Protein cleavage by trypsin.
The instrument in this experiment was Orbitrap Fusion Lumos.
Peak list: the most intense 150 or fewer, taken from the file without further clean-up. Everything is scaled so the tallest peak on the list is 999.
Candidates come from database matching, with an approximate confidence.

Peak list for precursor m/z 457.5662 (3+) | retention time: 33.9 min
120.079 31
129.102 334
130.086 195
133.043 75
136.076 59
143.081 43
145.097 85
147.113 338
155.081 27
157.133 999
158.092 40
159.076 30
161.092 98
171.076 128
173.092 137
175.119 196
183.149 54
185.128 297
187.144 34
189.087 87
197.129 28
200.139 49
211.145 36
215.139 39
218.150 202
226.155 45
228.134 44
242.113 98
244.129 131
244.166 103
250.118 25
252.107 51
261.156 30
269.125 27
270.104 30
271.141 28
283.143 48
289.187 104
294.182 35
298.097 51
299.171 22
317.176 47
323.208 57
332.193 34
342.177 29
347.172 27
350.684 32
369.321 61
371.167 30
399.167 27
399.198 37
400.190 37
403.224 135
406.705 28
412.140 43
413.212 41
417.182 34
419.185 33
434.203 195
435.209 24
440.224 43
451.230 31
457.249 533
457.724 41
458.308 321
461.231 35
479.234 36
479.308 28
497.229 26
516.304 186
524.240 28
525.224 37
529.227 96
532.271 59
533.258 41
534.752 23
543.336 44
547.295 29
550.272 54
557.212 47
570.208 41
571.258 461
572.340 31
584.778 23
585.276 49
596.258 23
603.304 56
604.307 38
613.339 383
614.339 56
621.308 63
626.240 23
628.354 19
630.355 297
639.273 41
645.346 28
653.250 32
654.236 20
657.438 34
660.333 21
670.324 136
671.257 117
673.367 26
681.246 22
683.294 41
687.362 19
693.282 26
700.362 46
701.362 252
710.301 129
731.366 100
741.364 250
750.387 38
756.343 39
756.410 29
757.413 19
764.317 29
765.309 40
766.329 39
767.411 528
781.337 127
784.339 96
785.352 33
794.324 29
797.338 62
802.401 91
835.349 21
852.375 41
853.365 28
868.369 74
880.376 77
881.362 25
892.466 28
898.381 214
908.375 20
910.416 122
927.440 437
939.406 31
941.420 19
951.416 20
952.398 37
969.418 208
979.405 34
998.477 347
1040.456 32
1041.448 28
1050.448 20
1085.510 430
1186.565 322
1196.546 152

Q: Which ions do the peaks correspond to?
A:
y1+ +K 147.11
y2+ +A 218.15
y3+ +A 289.19
y3++ 145.10
y4+ +N 403.22
y5+ +L 516.30
y6+ +N 630.36
y7+ +H 767.41
y8+ +C[Carbamidomethyl] 927.44
y9+ +A 998.48
y10+ +S 1085.51
y11+ +T 1186.57
b2+ +AL 185.13
b7++ 371.17
y1-H2O+ 129.10
y1-NH3+ 130.09
y2-H2O+ 200.14
y6-NH3+ 613.34
y7-NH3+ 750.39
y8-NH3+ 910.42
y10-NH3++ 534.75
y11-H2O++ 584.78
y11-NH3++ 585.28
b8-H2O++ 419.19
b9-NH3+ 951.42
a2+ 157.13
internal AA 143.08
internal SA 159.08
internal TS-CO 161.09
internal TS-H2O 171.08
internal LT-CO 187.14
internal TS 189.09
internal LT-H2O 197.13
internal LT 215.14
internal NL 228.13
internal HN 252.11
internal C[Carbamidomethyl]H 298.10
internal LNA 299.17
internal NLN 342.18
internal C[Carbamidomethyl]HN 412.14
internal NLNA 413.21
internal HNLN 479.23
internal C[Carbamidomethyl]HNL 525.22
imm C(cam) 133.04
y6-NH3+ isotope 614.34

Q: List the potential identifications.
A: ALTSAC[Carbamidomethyl]HNLNAAK, probability 99%
Probably co-isolated: TAAVHSGDR (2+), giving b2+ 173.09, y1+ 175.12, b3+ 244.13, y5+ 571.26, y6+ 670.32, y7+ 741.36